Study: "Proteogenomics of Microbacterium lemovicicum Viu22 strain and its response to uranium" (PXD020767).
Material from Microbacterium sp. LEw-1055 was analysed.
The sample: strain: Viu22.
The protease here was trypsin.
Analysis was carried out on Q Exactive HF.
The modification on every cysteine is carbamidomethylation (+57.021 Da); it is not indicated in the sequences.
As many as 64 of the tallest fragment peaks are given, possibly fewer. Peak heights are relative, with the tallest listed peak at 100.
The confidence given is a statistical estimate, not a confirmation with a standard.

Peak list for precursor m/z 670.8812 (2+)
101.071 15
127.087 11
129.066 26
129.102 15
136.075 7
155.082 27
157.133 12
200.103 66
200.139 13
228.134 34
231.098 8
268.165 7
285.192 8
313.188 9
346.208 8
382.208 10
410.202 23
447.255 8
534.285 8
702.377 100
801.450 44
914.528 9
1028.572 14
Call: GAAINIVPASTGAAK (99%)
Chemical formula: C58H101N17O19 | Theoretical neutral mass: 1339.7460 Da | Explained intensity: 85% | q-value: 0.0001 | Neutral mass: 1339.748 Da | Order not shown by the fragments: G1-A2, P8-A9, G12-K15
Peaks accounted for:
346.208  y4
447.255  y5
534.285  y6
702.377  y8
801.450  y9
914.528  y10
1028.572  y11
129.066  b2
200.103  b3
313.188  b4
129.102  y1-H2O
200.139  y2-H2O
410.202  b5-NH3
101.071  a2
285.192  a4
228.134  internal IN
268.165  internal VPA